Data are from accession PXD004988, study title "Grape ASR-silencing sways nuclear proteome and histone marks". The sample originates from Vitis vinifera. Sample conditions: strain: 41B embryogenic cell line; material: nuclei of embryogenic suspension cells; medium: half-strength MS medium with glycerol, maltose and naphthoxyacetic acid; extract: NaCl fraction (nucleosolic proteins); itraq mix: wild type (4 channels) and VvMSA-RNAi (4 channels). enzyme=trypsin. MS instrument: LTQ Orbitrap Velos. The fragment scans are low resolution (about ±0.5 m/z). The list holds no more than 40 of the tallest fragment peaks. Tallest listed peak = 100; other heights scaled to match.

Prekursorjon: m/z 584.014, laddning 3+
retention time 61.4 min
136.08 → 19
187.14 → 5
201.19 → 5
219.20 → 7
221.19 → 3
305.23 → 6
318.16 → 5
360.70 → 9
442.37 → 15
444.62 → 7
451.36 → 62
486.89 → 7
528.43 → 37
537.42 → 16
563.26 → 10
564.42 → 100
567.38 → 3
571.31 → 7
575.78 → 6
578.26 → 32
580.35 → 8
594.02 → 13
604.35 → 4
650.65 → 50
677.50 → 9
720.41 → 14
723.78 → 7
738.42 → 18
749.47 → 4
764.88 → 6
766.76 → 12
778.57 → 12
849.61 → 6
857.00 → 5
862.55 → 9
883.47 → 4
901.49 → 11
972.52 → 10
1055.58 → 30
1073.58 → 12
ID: [+304.2054]-FQASYATILK[+304.2054]
Probability: 99%
PTMs: an iTRAQ 8-plex tag on the N-terminus and an iTRAQ 8-plex tag on K10; Matched intensity: 82%; Residues the ladder does not order: F1-Q2, A3-S4
What each peak is:
imm. Y	136.08
b5-H2O++	442.37
y1	451.36
b6++	486.89
b7-H2O++	528.43
b7++	537.42
b2-NH3	563.26
y2	564.42
p-H2O+++	578.26
b2	580.35
b8++	594.02
b9++	650.65
y3	677.50
b4-H2O	720.41
b4	738.42
y4	778.57
y5	849.61
b5-H2O	883.47
b5	901.49
b6	972.52
b7-H2O	1055.58
b7	1073.58